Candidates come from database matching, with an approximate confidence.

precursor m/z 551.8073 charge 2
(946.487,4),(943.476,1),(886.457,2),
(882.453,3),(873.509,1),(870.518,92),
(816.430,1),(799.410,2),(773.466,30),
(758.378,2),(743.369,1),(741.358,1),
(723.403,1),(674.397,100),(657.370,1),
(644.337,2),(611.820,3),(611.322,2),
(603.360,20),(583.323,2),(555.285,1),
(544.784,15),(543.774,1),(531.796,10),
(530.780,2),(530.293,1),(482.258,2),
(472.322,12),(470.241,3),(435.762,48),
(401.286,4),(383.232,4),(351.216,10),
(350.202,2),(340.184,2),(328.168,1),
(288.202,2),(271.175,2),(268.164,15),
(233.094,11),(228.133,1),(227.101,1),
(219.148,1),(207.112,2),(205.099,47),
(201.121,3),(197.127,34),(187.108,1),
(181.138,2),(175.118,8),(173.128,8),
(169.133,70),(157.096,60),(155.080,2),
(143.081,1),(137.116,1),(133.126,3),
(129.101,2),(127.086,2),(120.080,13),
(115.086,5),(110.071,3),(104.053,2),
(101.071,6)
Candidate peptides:
* TMPVAMALLR - high
PTMs: none
Molecular formula: C48H87N13O12S2
Calculated monoisotopic mass: 1101.6039 Da
Precursor error: -3.5 ppm
Protein: Transcription initiation factor TFIID subunit 2 (TAF2, Q6P1X5)
Protein positions: 752-761
Fragment matches: 104.053 = imm(M), 169.133 = int(PV-CO), 175.118 = y(1), 197.127 = int(PV), 205.099 = a(2), 233.094 = b(2), 268.164 = int(PVA), 271.175 = y(2)-NH3, 288.202 = y(2), 328.168 = int(MPV), 401.286 = y(3), 435.762 = y(8)^2, 470.241 = int(PVAMA), 472.322 = y(4), 583.323 = int(PVAMAL), 603.360 = y(5), 657.370 = y(6)-NH3, 674.397 = y(6), 773.466 = y(7), 870.518 = y(8)

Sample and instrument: Sample species: Homo sapiens. Protease: trypsin. Which fragmentation method? HCD.